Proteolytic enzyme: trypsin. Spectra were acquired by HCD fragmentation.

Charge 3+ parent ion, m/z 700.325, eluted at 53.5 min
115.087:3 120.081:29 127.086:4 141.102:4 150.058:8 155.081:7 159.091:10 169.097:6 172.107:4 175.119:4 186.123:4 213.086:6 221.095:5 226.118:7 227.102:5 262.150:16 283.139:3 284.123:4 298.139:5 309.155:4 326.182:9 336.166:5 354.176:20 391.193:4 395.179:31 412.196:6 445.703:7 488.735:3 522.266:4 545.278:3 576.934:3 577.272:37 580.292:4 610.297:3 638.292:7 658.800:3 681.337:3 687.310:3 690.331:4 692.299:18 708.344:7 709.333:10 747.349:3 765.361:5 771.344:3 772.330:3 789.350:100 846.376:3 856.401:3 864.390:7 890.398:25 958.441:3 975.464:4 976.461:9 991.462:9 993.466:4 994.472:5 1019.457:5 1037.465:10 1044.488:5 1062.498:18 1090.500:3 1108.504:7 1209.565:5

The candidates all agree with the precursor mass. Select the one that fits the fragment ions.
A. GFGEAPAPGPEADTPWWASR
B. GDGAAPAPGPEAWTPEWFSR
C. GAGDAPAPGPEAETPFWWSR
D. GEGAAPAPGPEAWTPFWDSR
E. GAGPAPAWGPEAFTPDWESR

(E)

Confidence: 0.99
Identified fragments:
y6 789.350
y4 577.272
y6 2+ 395.179
imm F 120.081
y7 890.398
b5 354.176
y5 692.299
b12 1062.498
y2 262.150
y8 1037.465
imm W 159.091
a5 326.182
b11 991.462
b8 708.344
internal PAWGPE 638.292
internal GP 155.081
y15-H2O 2+ 864.390
y9 1108.504
y7 2+ 445.703
internal AGP 226.118
internal PA 169.097
internal PD 213.086
internal PAWG 412.196
b5-H2O 336.166
b9 765.361
y8-H2O 1019.457
internal PEA 298.139
b12-H2O 1044.488
internal PE 227.102
b13 1209.565
y3 391.193
internal GP-CO 127.086
y1 175.119
internal PA-CO 141.102
b7 522.266
internal GPE 284.123
b8-H2O 690.331
y11-H2O 2+ 658.800
b4 283.139
y6-NH3 772.330
y9-H2O 1090.500
y6-H2O 771.344
y12-H2O 2+ 687.310
b9-H2O 747.349